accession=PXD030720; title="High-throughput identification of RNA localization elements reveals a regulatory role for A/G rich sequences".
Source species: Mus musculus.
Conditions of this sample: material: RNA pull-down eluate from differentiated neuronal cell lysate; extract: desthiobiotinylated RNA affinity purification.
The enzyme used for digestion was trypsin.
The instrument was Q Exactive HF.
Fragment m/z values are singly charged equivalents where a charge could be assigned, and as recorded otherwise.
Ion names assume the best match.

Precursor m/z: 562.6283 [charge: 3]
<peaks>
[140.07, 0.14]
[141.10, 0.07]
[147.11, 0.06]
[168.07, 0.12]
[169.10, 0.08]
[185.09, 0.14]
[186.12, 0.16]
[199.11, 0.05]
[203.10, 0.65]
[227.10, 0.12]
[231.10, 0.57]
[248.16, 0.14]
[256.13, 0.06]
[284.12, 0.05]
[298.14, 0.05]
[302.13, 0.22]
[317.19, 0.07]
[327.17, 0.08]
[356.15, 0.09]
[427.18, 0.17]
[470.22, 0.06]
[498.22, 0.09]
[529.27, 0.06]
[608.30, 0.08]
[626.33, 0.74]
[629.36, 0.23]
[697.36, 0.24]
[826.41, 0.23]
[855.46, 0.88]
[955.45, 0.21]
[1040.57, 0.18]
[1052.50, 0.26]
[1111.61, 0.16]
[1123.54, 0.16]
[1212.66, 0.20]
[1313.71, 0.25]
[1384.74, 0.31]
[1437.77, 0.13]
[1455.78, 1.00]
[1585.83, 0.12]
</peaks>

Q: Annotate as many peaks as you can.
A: y1 (147.11), y2 (248.16), y6 (629.36), y8 (855.46), y10 (1040.57), y11 (1111.61), y12 (1212.66), y13 (1313.71), y14 (1384.74), y15 (1455.78), b2 (231.10), b3 (302.13), y15-H2O (1437.77), b3-H2O (284.12), a2 (203.10), internal GK (186.12), internal PE-CO (199.11), internal PE (227.10), internal PEPNAV (608.30)

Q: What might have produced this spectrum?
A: TEAATTAGKPEPNAVTK
Confidence: high, 99%

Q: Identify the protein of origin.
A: Microtubule-associated protein 4 (Map4, P27546), residues 933 to 949.

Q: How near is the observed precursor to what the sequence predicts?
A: Calculated m/z: 562.6283; error: -0.1 ppm.

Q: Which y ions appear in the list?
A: y1, y2, y6, y8, y10, y11, y12, y13, y14 and y15.

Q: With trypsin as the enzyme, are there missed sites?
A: No.